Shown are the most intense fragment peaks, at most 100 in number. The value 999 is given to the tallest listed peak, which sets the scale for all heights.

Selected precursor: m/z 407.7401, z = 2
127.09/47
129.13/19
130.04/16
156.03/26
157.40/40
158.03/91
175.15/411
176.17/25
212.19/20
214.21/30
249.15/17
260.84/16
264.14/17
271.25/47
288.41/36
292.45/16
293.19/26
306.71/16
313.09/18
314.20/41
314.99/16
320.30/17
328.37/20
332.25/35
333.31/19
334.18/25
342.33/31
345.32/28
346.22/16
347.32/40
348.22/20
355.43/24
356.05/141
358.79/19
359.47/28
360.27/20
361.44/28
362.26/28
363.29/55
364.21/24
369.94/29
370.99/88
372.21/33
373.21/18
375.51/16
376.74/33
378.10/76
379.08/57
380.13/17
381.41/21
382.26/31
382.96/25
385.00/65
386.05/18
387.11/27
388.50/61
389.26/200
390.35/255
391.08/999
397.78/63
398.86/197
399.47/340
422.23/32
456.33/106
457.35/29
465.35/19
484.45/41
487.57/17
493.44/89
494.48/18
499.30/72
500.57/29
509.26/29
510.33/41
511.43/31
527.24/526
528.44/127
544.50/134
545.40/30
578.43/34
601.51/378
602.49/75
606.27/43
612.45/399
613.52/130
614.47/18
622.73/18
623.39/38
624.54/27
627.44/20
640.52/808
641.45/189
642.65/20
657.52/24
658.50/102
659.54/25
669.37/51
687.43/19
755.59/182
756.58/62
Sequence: (+57.02)-RGGQALR (more likely than not, 65%)
Measured neutral mass: 813.466 Da
Peak identities: y(1) = 175.15; b(1) = 214.21; y(2) = 288.41; b(3) = 328.37; y(3)-NH3 = 342.33; y(3) = 359.47; precursor-H2O²⁺ = 398.86; b(4) = 456.33; b(4) M+1 = 457.35; b(5)-NH3 = 510.33; b(5) = 527.24; y(5) = 544.50; y(5) M+1 = 545.40; y(6) = 601.51; y(6) M+1 = 602.49; b(6) = 640.52; b(6) M+1 = 641.45

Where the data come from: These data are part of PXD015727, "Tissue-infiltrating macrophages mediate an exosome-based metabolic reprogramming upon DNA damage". Taxonomy: Mus musculus. Conditions of this sample: run type: fraction series; material: bone marrow-derived macrophage conditioned medium; medium: serum-free medium; time: 24 hours culture; extract: SDS-PAGE gel slices, in-gel trypsin digest. Proteolysis: trypsin. The peptides were measured on LTQ Orbitrap. Fragment tolerance: 0.5 m/z.